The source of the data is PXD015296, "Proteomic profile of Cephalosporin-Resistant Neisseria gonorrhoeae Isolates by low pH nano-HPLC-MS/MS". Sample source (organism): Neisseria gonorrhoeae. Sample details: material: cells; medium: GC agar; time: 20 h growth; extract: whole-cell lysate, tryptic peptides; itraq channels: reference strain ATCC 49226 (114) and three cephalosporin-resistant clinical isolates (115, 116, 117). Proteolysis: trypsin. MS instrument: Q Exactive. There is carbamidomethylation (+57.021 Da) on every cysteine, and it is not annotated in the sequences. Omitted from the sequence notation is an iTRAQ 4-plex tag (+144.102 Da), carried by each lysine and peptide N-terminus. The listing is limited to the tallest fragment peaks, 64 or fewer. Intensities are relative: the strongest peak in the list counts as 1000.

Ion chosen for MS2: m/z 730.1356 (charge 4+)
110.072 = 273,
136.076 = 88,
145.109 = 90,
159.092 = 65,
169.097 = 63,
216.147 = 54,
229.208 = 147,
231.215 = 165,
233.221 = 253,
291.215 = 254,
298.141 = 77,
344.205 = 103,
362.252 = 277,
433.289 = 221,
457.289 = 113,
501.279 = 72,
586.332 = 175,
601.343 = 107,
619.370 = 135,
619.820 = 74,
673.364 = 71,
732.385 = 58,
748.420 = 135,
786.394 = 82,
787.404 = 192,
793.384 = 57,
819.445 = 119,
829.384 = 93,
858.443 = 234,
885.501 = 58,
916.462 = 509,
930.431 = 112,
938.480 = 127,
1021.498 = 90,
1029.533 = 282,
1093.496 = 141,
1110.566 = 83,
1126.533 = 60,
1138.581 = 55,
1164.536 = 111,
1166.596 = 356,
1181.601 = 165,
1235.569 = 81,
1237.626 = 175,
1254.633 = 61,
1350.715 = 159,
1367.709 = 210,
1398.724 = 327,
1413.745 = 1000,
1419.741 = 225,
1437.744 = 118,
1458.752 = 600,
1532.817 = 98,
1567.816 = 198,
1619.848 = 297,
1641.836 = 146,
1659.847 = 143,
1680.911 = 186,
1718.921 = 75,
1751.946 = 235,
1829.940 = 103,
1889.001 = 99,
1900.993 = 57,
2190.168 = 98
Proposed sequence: none found